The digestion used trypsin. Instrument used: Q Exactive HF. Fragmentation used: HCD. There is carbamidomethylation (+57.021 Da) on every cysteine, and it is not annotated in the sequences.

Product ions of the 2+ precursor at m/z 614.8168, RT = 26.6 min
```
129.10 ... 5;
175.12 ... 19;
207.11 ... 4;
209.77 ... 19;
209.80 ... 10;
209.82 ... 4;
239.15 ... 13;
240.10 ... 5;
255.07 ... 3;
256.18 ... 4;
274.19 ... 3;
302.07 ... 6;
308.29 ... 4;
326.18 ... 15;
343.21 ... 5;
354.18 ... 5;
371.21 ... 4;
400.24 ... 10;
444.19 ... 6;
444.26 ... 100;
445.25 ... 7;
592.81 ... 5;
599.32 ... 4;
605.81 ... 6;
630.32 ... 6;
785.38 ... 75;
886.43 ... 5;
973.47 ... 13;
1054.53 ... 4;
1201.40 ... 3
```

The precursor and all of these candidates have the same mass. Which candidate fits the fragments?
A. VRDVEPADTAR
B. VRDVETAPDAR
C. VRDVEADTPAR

Choice C (VRDVEADTPAR). The b and y ions that match come to 7 for A, 7 for B and 11 for C.

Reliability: 0.99
Annotation: 175.12 (y1), 343.21 (y3), 444.26 (y4), 630.32 (y6), 973.47 (y9), 256.18 (b2), 371.21 (b3), 599.32 (b5), 785.38 (b7), 886.43 (b8), 1054.53 (b10), 326.18 (y3-17), 239.15 (b2-17), 354.18 (b3-17), 605.81 (precursor-18(2+))